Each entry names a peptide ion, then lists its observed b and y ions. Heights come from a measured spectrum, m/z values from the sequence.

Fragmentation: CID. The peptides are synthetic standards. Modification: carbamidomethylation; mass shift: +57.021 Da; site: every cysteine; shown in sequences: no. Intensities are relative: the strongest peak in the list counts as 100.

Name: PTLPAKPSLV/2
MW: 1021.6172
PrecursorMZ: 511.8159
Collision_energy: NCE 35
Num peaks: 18
199.108 10 b2
231.170 2 y2
312.192 15 b3
353.218 2 b7²⁺
356.224 3 y7²⁺
396.734 4 b8²⁺
412.766 9 y8²⁺
415.255 8 y4
453.276 11 b9²⁺
480.282 4 b5
543.350 2 y5
608.377 4 b6
614.387 3 y6
711.440 100 y7
792.461 2 b8
824.524 22 y8
905.545 3 b9
925.572 4 y9

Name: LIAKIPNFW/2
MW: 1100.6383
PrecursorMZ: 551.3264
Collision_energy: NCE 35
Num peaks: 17
205.097 9 y1
227.175 19 b2
298.213 3 b3
352.166 5 y2
426.307 6 b4
449.281 5 b8²⁺
466.208 1 y3
494.784 3 y8²⁺
539.392 18 b5
563.261 16 y4
636.444 1 b6
676.345 8 y5
750.487 7 b7
804.440 7 y6
875.477 100 y7
897.556 29 b8
988.561 2 y8

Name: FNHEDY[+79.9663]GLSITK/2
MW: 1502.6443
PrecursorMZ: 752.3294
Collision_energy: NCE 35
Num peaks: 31
248.160 7 y2
262.119 3 b2
361.245 4 y3
399.178 8 b3
431.210 2 y7²⁺
443.642 3 b6²⁺
448.277 12 y4
472.153 2 b7²⁺
488.723 4 y8²⁺
528.220 8 b4
528.695 5 b8²⁺
553.244 3 y9²⁺
561.361 2 y5
572.211 9 b9²⁺
618.382 8 y6
621.774 100 y10²⁺
628.753 4 b10²⁺
643.247 17 b5
678.795 13 y11²⁺
679.277 6 b11²⁺
861.412 17 y7
886.277 7 b6
943.298 4 b7
976.439 26 y8
1056.382 12 b8
1105.481 7 y9
1143.414 3 b9
1242.540 17 y10
1256.498 4 b10
1356.583 4 y11
1357.546 3 b11